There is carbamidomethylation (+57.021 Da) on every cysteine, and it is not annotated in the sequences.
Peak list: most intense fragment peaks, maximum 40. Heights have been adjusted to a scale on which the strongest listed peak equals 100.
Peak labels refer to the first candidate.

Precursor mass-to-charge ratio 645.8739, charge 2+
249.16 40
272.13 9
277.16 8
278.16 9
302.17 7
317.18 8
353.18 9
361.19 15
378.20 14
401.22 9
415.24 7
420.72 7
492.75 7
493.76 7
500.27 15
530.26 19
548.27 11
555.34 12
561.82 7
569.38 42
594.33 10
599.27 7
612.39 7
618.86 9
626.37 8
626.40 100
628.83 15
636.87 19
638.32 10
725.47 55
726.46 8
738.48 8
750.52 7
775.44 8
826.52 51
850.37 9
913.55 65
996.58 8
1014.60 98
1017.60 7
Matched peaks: 249.16 is a(2); 277.16 is b(2); 378.20 is b(3); 548.27 is b(5)-H2O; 555.34 is y(11)-H2O(2+); 569.38 is y(5); 626.40 is y(6); 636.87 is prec-H2O(2+); 725.47 is y(7); 826.52 is y(8); 913.55 is y(9); 996.58 is y(10)-H2O; 1014.60 is y(10)
Leading candidate: YLTSTVGPALIR
Probability correct: 0.99
Chemical formula: C59H99N15O17; Intensity explained: 68%; Backbone bonds with an ion: 6 of 11; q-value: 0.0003; Precursor neutral mass: 1289.733 Da; Order not fixed by the main ion series: Y1-L2, P8-R12

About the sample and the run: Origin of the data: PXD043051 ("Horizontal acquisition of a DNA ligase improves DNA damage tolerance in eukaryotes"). The specimen is from Adineta vaga. Experimental condition: material: whole animal soluble protein extract. The proteins were cleaved with trypsin. Note that the instrument was timsTOF Pro.